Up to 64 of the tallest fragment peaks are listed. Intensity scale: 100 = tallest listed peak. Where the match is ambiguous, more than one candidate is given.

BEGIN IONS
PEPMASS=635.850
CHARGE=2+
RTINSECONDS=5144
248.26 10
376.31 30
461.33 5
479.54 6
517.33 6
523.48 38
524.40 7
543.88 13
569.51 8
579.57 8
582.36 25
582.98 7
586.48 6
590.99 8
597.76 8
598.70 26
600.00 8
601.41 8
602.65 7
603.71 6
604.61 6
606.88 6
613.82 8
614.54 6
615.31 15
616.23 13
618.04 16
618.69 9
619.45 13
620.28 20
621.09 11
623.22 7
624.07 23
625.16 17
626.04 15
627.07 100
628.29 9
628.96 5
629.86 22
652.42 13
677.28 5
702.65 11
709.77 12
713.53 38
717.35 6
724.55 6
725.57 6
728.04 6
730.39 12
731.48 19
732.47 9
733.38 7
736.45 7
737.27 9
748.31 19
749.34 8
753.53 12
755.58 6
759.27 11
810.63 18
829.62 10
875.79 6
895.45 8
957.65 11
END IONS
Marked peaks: precursor-H2O 2+ (627.07) | y_2 (523.48) | y_1 (376.31) | b_7 (748.31) | y_5 (810.63) | y_7 2+ (543.88) | y_3 (652.42) | b_6 (619.45) | b_7-H2O (730.39) | y_4 (753.53) | y_6 (957.65) | b_6-H2O (601.41) | b_8 (895.45) | b_7 isotope (749.34) | y_8 2+ (579.57) | y_2 isotope (524.40) | y_4-NH3 (736.45) | y_6 2+ (479.54) | b_4 (461.33)
Peptide call: LAEFGTEFK(tmt) (0.99)
PTMs: a TMT 6/10/11-plex tag on K9; Molecular formula: C57[13C]4H92N11[15N]O17; Matched intensity: 40%; Bond coverage: 8 of 8; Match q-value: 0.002; Taxon: Mus musculus; Measured neutral mass: 1269.685 Da

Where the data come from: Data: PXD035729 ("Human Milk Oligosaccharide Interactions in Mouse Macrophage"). Sample from Mus musculus. Conditions of this sample: strain: RAW 264.7; material: macrophage cells; extract: streptavidin enrichment of probe-crosslinked proteins. Proteins were subjected to digestion with trypsin. Fragmentation | CID. The fragment scans are low resolution (about ±0.5 m/z).